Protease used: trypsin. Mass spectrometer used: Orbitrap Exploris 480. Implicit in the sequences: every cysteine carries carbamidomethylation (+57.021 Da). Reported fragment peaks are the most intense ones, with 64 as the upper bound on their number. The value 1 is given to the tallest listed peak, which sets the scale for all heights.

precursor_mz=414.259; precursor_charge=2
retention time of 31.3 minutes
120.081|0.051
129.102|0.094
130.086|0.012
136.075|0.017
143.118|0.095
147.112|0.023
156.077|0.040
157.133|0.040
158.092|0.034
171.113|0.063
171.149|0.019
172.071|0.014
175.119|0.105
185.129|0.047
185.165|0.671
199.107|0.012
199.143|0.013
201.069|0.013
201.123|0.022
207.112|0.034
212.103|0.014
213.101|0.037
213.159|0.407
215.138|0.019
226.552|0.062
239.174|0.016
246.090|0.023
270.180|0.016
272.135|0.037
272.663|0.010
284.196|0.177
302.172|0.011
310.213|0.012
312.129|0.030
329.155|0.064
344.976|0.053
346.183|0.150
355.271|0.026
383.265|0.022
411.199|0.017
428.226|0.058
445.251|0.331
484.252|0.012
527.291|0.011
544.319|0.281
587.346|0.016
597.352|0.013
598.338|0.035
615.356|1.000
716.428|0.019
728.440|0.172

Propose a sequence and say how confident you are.
  VLAVVGNR [very strong, 99%]

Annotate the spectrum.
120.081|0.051 unassigned
129.102|0.094 unassigned
130.086|0.012 unassigned
136.075|0.017 unassigned
143.118|0.095 internal AV-CO
147.112|0.023 unassigned
156.077|0.040 unassigned
157.133|0.040 internal LA-CO
158.092|0.034 y1-NH3
171.113|0.063 internal AV
171.149|0.019 internal VV-CO
172.071|0.014 internal GN
175.119|0.105 y1
185.129|0.047 internal LA
185.165|0.671 a2
199.107|0.012 unassigned
199.143|0.013 internal VV
201.069|0.013 unassigned
201.123|0.022 unassigned
207.112|0.034 unassigned
212.103|0.014 unassigned
213.101|0.037 unassigned
213.159|0.407 b2
215.138|0.019 unassigned
226.552|0.062 unassigned
239.174|0.016 unassigned
246.090|0.023 unassigned
270.180|0.016 internal AVV
272.135|0.037 y2-NH3
272.663|0.010 y5++
284.196|0.177 b3
302.172|0.011 unassigned
310.213|0.012 unassigned
312.129|0.030 unassigned
329.155|0.064 y3-NH3
344.976|0.053 unassigned
346.183|0.150 y3
355.271|0.026 a4
383.265|0.022 b4
411.199|0.017 unassigned
428.226|0.058 y4-NH3
445.251|0.331 y4
484.252|0.012 unassigned
527.291|0.011 y5-NH3
544.319|0.281 y5
587.346|0.016 unassigned
597.352|0.013 unassigned
598.338|0.035 unassigned
615.356|1.000 y6
716.428|0.019 unassigned
728.440|0.172 y7

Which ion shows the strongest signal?
m/z 615.356: y6, the last 6 residues (AVVGNR), charge 1+.

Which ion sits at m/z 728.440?
The peak at m/z 728.440 is the ion y7, which here means the last 7 residues (LAVVGNR), charge 1+.